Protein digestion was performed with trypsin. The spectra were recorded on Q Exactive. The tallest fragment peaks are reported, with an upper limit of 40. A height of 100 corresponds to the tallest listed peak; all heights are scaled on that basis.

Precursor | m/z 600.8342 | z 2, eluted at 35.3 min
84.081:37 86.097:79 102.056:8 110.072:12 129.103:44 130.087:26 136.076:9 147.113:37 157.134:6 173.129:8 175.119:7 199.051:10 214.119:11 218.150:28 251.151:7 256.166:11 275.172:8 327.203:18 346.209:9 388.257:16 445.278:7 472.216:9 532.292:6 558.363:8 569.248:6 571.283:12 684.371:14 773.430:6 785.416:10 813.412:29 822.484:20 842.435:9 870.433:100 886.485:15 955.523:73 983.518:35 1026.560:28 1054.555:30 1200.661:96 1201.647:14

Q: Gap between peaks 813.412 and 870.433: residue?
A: The residue mass of glycine (G) is 57.021, which matches the gap of 57.021.

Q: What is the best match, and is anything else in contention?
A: GREEVLEGLAK
Confidence in the match: 0.99

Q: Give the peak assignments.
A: y1 147.113; y2 218.150; y4 388.257; b4 472.216; b5 571.283; b6 684.371; b7 813.412; b8 870.433; b9 983.518; b10 1054.555; y1-H2O 129.103; y1-NH3 130.087; a7 785.416; a8 842.435; a9 955.523; a10 1026.560; p 1200.661; imm K-NH3 84.081; imm L/I 86.097; imm E 102.056